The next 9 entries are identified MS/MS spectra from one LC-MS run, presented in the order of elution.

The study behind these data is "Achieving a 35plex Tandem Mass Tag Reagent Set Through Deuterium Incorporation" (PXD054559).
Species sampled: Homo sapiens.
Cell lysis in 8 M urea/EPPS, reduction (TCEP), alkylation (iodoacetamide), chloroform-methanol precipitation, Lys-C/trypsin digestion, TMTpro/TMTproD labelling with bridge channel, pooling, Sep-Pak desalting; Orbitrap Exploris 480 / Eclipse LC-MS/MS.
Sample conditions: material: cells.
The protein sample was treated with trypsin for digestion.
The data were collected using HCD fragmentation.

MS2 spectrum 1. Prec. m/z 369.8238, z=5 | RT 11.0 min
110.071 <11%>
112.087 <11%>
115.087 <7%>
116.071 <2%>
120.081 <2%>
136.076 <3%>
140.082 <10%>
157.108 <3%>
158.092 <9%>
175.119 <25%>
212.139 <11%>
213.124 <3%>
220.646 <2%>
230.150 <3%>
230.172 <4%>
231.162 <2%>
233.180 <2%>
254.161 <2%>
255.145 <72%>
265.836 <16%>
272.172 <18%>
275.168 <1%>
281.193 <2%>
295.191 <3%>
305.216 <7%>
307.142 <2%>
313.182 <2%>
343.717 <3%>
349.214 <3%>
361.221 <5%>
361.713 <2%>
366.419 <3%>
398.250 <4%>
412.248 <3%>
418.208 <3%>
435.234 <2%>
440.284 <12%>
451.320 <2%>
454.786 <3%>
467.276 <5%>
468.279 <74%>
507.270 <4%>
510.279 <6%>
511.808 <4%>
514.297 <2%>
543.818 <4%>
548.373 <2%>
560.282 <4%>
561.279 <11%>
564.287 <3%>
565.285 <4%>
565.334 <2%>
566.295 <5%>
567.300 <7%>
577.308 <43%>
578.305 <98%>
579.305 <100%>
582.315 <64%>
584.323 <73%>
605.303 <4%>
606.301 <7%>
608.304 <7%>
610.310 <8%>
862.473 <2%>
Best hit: (+304.21)-RQPHNGFRPK(+304.21) [90%]
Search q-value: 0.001 | From protein: SPATS2-like protein (SPATS2L, Q9NUQ6) | Protein positions: 473-482
Peak assignments: 112.09 immonium R-NH3 | 110.07 immonium H | 305.22 intact tag | 511.81 y6²⁺ | 454.79 y5²⁺ | 343.72 b3²⁺ | 412.25 b4²⁺ | 295.19 b2²⁺ | 366.42 precursor-NH3⁵⁺ | 231.16 b1²⁺ | 548.37 y2 | 451.32 y1 | 313.18 b5³⁺ | 120.08 immonium F | 275.17 b4³⁺

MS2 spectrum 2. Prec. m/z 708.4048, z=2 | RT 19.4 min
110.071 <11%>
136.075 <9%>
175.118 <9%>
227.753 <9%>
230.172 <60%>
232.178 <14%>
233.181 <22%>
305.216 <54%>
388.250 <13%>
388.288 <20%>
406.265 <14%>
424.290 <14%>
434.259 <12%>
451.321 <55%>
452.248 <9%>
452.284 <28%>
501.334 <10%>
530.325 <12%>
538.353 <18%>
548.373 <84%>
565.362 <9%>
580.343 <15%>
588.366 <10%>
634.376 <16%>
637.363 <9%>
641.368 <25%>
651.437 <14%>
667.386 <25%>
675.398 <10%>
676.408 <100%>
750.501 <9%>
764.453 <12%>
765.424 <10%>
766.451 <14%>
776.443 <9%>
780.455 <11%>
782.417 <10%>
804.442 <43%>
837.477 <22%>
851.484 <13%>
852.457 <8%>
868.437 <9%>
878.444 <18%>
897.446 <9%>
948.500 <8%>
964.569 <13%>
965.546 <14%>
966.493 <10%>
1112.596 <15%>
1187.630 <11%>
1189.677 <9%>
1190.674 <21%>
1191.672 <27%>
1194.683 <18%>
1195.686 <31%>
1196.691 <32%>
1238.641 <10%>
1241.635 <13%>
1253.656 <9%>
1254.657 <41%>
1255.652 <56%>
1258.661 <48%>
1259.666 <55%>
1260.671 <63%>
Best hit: (+304.21)-TLDEDSK(+304.21) [90%]
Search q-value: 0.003 | From protein: DEP domain-containing protein 7 (DEPDC7, Q96QD5) | Protein positions: 478-484
Peak assignments: 451.32 y1 | 305.22 intact tag | 878.44 b5 | 538.35 y2 | 634.38 b3 | 406.27 b1 | 501.33 b2-H2O | 782.42 y4 | 897.45 y5
Likely also present: (+304.21)-FQGAGSNK(+304.21)/2 at m/z 708.91, with 565.36 y2 | 580.34 b2 | 637.36 b3 | 765.42 b5 | 780.46 y5 | 837.48 y6 | 852.46 b6 | 966.49 b7

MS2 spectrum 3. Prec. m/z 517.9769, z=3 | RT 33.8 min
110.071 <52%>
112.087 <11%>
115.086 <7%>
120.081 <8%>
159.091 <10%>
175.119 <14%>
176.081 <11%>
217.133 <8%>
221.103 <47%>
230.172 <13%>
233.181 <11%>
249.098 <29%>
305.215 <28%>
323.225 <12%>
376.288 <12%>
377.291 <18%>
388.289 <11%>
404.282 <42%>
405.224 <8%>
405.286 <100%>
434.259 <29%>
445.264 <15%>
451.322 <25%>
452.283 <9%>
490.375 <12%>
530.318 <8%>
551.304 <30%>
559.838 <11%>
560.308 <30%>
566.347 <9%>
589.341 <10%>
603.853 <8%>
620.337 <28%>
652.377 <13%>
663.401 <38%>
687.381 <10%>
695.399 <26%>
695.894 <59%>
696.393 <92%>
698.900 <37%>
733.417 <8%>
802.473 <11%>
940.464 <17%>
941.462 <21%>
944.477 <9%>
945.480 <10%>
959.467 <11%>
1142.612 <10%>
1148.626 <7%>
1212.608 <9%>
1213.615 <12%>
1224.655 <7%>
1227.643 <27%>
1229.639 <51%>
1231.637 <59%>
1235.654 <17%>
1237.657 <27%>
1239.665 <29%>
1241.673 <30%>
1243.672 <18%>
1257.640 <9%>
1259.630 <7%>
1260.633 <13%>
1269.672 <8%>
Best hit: (+304.21)-EWIRPDK(+304.21) [99%]
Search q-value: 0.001 | From protein: Distal membrane-arm assembly complex protein 2 (DMAC2, Q9NW81) | Protein positions: 104-110
Peak assignments: 663.40 y3 | 551.30 b6²⁺ | 434.26 b1 | 620.34 b2 | 305.22 intact tag | 451.32 y1 | 445.26 b4²⁺ | 802.47 y4-NH3 | 559.84 y6²⁺ | 112.09 immonium R-NH3 | 159.09 immonium W | 566.35 y2 | 733.42 b3

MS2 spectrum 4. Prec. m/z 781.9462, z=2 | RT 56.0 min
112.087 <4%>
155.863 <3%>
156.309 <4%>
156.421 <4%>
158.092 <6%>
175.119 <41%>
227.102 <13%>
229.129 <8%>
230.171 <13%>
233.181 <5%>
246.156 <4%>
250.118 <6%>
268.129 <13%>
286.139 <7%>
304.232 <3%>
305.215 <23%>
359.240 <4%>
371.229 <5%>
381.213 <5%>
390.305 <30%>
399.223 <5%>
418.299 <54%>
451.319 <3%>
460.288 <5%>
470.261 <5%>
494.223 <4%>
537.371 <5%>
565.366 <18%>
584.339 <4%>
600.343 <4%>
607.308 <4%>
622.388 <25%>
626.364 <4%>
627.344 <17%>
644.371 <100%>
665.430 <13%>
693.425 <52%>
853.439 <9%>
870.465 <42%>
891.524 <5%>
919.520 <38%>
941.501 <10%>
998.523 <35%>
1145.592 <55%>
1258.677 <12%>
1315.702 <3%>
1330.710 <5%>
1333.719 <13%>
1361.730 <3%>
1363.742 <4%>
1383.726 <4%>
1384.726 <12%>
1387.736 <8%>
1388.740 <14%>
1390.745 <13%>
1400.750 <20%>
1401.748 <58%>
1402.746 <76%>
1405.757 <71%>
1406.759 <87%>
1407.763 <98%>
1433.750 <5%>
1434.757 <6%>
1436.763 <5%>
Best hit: (+304.21)-LFGAPEPSTIAR [99%]
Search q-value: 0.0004 | From protein: La-related protein 1 (LARP1, Q6PKG0) | Protein positions: 754-765
Peak assignments: 644.37 y6 | 1145.59 y11 | 418.30 b1 | 693.43 b4 | 870.47 y8 | 175.12 y1 | 919.52 b6 | 998.52 y10 | 390.31 a1 | 622.39 b3 | 305.22 intact tag | 565.37 b2 | 627.34 y6-NH3 | 268.13 int PST-H2O | 665.43 a4 | 227.10 int PE | 941.50 y9 | 853.44 y8-NH3 | 229.13 y2-NH3 | 286.14 int PST | 158.09 y1-NH3 | 891.52 a6 | 537.37 a2 | 399.22 int PSTI | 470.26 int PSTIA | 460.29 y4 | 246.16 y2 | 112.09 immonium R-NH3 | 359.24 y3 | 626.36 y6-H2O

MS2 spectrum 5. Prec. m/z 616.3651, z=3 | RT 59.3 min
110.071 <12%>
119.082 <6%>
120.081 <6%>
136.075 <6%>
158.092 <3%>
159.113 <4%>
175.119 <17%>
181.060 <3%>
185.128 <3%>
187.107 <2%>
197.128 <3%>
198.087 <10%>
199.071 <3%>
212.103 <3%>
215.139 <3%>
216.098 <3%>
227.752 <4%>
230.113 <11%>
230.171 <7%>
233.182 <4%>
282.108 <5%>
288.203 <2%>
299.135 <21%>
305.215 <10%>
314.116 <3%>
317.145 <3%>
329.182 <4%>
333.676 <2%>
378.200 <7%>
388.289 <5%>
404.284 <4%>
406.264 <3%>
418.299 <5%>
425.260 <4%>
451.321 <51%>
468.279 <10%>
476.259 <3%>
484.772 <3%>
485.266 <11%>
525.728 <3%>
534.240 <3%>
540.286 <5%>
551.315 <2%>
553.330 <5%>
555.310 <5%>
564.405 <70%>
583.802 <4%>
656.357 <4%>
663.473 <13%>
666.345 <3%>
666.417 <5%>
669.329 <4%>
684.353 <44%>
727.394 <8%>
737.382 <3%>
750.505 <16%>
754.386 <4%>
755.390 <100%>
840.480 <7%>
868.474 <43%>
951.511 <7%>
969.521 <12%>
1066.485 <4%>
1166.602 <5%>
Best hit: (+304.21)-YSEAITQSVLK(+304.21) [99%]
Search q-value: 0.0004 | From protein: Nucleolar pre-ribosomal-associated protein 1 (URB1, O60287) | Protein positions: 1075-1085
Peak assignments: 755.39 b4 | 564.41 y2 | 451.32 y1 | 684.35 b3 | 868.47 b5 | 299.14 int TQS-H2O | 750.51 y4 | 663.47 y3 | 969.52 b6 | 230.11 int TQ | 305.22 intact tag | 468.28 b1 | 198.09 int QS-H2O | 727.39 a4 | 951.51 b6-H2O | 840.48 a5 | 136.08 immonium Y | 1166.60 b8-H2O | 555.31 b2 | 159.11 int SV-CO | 656.36 a3 | 216.10 int QS | 215.14 int IT | 317.15 int TQS | 197.13 int IT-H2O | 666.35 b3-H2O | 185.13 int AI | 212.10 int TQ-H2O | 737.38 b4-H2O | 187.11 int SV

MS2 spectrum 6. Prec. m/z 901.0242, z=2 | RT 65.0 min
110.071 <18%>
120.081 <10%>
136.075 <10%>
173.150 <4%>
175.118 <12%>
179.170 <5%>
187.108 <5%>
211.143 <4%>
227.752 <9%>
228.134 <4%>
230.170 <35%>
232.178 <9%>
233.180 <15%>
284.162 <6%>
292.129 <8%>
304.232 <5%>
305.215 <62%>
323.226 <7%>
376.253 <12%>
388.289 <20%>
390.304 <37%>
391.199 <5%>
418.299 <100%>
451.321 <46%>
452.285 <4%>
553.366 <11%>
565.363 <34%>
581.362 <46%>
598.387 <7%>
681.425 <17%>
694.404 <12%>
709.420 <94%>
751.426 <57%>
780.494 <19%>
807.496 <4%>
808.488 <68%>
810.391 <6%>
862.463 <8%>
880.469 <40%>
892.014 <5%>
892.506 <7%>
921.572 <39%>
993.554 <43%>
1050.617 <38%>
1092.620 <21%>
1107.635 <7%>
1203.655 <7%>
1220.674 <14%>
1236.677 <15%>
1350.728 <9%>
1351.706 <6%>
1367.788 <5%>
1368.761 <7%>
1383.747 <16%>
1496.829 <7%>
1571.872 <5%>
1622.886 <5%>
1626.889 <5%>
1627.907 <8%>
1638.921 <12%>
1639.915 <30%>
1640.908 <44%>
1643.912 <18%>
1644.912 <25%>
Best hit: (+304.21)-LYQVLEGENK(+304.21) [99%]
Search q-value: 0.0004 | From protein: HAUS augmin-like complex subunit 3 (HAUS3, Q68CZ6) | Protein positions: 451-460
Peak assignments: 418.30 b1 | 709.42 b3 | 808.49 b4 | 305.22 intact tag | 751.43 y4 | 581.36 b2 | 451.32 y1 | 993.55 y6 | 880.47 y5 | 921.57 b5 | 1050.62 b6 | 390.30 a1 | 565.36 y2 | 1092.62 y7 | 780.49 a4 | 681.43 a3 | 1383.75 y9 | 1236.68 b8 | 1220.67 y8 | 694.40 y3 | 553.37 a2 | 136.08 immonium Y | 1350.73 b9 | 292.13 int YQ | 862.46 y5-H2O | 892.51 precursor-NH3²⁺ | 1107.64 b7 | 1203.66 y8-NH3 | 892.01 precursor-H2O²⁺ | 391.20 int YQV | 228.13 int QV

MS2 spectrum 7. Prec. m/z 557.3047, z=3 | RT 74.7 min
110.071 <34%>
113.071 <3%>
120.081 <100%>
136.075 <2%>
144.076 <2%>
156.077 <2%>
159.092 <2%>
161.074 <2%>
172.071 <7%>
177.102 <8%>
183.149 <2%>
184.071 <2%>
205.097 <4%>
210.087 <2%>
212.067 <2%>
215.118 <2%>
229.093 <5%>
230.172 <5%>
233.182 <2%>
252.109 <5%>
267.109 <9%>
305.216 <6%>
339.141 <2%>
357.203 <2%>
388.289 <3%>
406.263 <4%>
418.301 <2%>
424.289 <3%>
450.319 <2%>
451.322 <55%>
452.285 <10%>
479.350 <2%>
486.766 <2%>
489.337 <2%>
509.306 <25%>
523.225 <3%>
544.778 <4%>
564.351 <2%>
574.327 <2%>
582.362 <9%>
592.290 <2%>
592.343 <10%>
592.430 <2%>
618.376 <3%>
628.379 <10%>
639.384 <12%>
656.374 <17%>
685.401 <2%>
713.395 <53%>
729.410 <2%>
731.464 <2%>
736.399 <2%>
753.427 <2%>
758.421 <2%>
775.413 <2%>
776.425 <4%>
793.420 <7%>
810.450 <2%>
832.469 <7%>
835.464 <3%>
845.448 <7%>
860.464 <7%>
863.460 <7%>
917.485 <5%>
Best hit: (+304.21)-FGFGFGNGMK(+304.21) [99%]
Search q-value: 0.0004 | From protein: A-kinase anchor protein 8-like (AKAP8L, Q9ULX6) | Protein positions: 248-257
Peak assignments: 120.08 immonium F | 451.32 y1 | 713.40 b4 | 509.31 b2 | 656.37 b3 | 639.38 y3 | 452.29 b1 | 628.38 a3 | 582.36 y2 | 177.10 int GF-CO | 172.07 int GN | 793.42 y5-NH3 | 832.47 a5 | 860.46 b5 | 305.22 intact tag | 917.49 b6 | 229.09 int GNG | 205.10 int GF | 424.29 a1 | 736.40 y4-NH3 | 810.45 y5 | 564.35 y2-H2O | 753.43 y4 | 144.08 int GN-CO | 685.40 a4

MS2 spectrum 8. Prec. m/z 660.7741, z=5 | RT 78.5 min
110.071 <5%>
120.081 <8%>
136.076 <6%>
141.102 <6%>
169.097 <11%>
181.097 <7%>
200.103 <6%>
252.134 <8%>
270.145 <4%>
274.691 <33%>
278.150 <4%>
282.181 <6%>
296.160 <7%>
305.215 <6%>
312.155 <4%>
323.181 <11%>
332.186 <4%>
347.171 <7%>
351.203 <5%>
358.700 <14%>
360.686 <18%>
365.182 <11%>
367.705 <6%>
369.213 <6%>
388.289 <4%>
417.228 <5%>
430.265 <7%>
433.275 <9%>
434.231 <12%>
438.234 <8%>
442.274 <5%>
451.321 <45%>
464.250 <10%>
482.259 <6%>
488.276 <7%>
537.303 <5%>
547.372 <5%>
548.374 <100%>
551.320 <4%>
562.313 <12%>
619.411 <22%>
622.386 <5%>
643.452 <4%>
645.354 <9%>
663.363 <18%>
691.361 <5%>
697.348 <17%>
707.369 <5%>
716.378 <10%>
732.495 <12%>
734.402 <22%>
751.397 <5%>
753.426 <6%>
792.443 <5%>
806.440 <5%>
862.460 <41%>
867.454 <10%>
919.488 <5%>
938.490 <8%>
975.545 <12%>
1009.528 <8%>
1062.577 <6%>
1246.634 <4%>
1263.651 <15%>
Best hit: (+304.21)-QETAQISSNPPTSVPTAPALSSVIAPK(+304.21) [90%]
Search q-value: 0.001 | From protein: TOM1-like protein 1 (TOM1L1, O75674) | Protein positions: 165-191
Peak assignments: 548.37 y2 | 451.32 y1 | 862.46 b5 | 274.69 y2²⁺ | 619.41 y3 | 734.40 b4 | 663.36 b3 | 1263.65 b9 | 975.55 b6 | 732.50 y4 | 562.31 b2 | 169.10 int AP | 645.35 b3-H2O | 433.28 b1 | 438.23 int PTAPA | 252.13 int PTA-H2O | 296.16 int PPT | 200.10 int AQ | 282.18 int PAL | 369.21 int VPTA | 305.22 intact tag | 141.10 int AP-CO | 1062.58 b7 | 482.26 int PPTSV | 1246.63 b9-NH3 | 278.15 int PPT-H2O | 551.32 int PTAPAL | 270.15 int PTA

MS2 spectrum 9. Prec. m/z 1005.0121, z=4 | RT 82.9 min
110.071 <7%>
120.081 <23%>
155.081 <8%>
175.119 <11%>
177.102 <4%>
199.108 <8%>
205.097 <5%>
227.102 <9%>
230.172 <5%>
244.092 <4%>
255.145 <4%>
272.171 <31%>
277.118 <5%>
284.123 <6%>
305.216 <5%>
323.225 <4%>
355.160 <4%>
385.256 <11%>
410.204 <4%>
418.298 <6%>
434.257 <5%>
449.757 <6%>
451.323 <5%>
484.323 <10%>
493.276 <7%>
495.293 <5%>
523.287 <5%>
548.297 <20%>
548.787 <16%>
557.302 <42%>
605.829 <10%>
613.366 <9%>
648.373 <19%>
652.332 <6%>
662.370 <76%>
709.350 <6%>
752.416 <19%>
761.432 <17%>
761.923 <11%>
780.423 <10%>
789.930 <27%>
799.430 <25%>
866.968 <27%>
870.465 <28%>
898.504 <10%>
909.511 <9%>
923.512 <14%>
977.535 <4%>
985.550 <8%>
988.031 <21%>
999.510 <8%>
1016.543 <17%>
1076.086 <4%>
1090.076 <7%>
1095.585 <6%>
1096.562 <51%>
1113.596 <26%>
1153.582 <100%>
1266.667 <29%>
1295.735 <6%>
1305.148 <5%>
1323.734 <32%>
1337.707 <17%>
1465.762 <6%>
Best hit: (+304.21)-LSQQHSQPLPTGPGLEGFEEDGAALGPEAGEEVLPR [99%]
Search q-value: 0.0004 | From protein: Bromodomain-containing protein 1 (BRD1, O95696) | Protein positions: 755-790
Peak assignments: 1153.58 y11 | 662.37 b9²⁺ | 1096.56 y10 | 557.30 b7²⁺ | 1323.73 b9 | 272.17 y2 | 1266.67 y12 | 870.47 y8 | 866.97 b14²⁺ | 789.93 b12²⁺ | 1113.60 b7 | 799.43 y7 | 120.08 immonium F | 988.03 b16²⁺ | 548.30 b7-H2O²⁺ | 752.42 b11-H2O²⁺ | 1337.71 y13 | 1016.54 b17²⁺ | 548.79 y10²⁺ | 923.51 b15²⁺ | 385.26 y3 | 175.12 y1 | 605.83 b8²⁺ | 484.32 y4 | 898.50 b5 | 613.37 y5 | 227.10 int PE | 155.08 int GP | 999.51 y9 | 199.11 int PT | 493.28 b6²⁺ | 110.07 immonium H | 1090.08 b18²⁺ | 418.30 b1 | 1095.59 b7-H2O | 449.76 b5²⁺ | 1465.76 y15 | 1295.74 a9 | 284.12 int GPE | 523.29 int PTGPGL | 205.10 int GF | 277.12 int FE | 305.22 intact tag | 1305.15 b22²⁺ | 255.15 y2-NH3 | 410.20 int PTGPG | 355.16 int GPEA | 177.10 int GF-CO | 244.09 int DGA